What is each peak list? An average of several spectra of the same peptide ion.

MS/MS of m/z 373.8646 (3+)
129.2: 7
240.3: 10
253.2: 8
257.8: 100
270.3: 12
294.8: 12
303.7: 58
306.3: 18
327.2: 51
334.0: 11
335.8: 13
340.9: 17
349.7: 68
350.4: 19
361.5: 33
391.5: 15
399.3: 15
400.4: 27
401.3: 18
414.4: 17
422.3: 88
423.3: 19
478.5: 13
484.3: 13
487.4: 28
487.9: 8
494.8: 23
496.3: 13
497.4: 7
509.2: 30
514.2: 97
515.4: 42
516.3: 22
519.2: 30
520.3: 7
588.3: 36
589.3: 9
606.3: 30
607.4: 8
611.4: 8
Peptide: IREDPSFQK
Assignment confidence: 0.99
Elemental formula: C49H78N14O16
Theoretical neutral mass: 1118.5720 Da
Intensity explained: 60%
Backbone bonds with an ion: 6 of 8
Residues the ladder does not order: I1-R2, F7-Q8
Assigned peaks: 253.2 is b2-NH3; 257.8 is b4²⁺; 270.3 is b2; 303.7 is y5²⁺; 306.3 is b5²⁺; 340.9 is b6-H2O²⁺; 349.7 is b6²⁺; 361.5 is y6²⁺; 399.3 is b3; 414.4 is b7-H2O²⁺; 422.3 is y3; 487.4 is b8²⁺; 509.2 is y4; 514.2 is b4; 606.3 is y5; 607.4 is y5 13C; 611.4 is b5

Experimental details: Organism: Schizosaccharomyces pombe. Frag. method: CID. Low-resolution MS/MS; allow 0.5 m/z on fragment masses.